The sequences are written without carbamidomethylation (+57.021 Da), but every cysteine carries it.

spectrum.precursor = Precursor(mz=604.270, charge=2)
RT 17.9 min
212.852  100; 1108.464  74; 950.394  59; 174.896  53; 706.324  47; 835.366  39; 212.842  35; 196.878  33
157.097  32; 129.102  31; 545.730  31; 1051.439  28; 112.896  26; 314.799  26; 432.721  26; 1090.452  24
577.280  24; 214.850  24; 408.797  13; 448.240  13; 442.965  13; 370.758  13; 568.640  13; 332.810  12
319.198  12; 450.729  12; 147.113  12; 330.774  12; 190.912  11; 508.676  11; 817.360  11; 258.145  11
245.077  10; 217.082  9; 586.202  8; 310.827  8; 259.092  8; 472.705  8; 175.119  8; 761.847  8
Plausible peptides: {"VGTDEEEETAK": "99%"}
Matched intensity: 50%
Protein's organism: Homo sapiens
Peak labels: 147.11 y1, 319.20 y3, 448.24 y4, 577.28 y5, 706.32 y6, 835.37 y7, 950.39 y8, 1051.44 y9, 1108.46 y10, 157.10 b2, 258.15 b3, 817.36 y7-H2O, 1090.45 y10-H2O, 545.73 y10-H2O 2+, 129.10 a2, 217.08 int(TD), 245.08 int(DE), 259.09 int(EE)

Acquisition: The sample originates from Homo sapiens. Conditions of this sample: material: bladder tissue; method: LC-MS/MS, Q Exactive HF. The data were collected using HCD fragmentation.